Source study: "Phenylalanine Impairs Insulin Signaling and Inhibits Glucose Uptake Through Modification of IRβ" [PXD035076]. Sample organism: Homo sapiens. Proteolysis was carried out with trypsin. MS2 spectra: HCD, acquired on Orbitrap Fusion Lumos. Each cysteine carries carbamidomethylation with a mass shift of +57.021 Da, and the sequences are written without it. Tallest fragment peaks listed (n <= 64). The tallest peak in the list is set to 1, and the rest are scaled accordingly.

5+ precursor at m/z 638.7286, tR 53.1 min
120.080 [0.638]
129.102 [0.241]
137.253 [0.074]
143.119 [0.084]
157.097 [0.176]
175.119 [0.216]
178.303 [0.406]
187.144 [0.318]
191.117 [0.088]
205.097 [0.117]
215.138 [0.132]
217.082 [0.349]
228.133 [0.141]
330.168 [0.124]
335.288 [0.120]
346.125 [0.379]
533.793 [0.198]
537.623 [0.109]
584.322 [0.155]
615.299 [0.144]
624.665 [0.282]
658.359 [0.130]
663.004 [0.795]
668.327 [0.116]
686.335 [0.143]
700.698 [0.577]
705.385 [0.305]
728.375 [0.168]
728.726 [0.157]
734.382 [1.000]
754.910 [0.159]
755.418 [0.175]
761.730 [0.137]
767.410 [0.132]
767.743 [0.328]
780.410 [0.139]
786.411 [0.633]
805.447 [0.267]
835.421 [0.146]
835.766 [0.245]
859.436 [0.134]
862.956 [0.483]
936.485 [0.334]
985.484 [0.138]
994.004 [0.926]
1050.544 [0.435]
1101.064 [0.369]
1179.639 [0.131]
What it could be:
  TDEIGVAFGVTIDFDTVNKTPHTATLRDR | 99%
Mods: none
Monoisotopic mass: 3188.6102 Da
Precursor mass error: -1.1 ppm
Share of listed intensity explained: 79%
Cleavages seen: 15 of 28
From protein: Glycine--tRNA ligase (GARS1, P41250)
Peaks accounted for: immonium F (120.080), internal GV-CO (129.102), internal GV (157.097), y1 (175.119), internal TI-CO (187.144), internal FG (205.097), internal TI (215.138), b2 (217.082), internal GVA (228.133), internal TID (330.168), b3 (346.125), y9(2+) (533.793), b6 (615.299), y16(3+) (624.665), y17(3+) (663.004), b7-H2O (668.327), b7 (686.335), y18(3+) (700.698), y12(2+) (705.385), y19(3+) (734.382), y20(3+) (767.410), y20(3+) M+1 (767.743), y21(3+) (786.411), y14(2+) (805.447), y15(2+) (862.956), y16(2+) (936.485), y17-NH3(2+) (985.484), y17(2+) (994.004), y18(2+) (1050.544), y19(2+) (1101.064)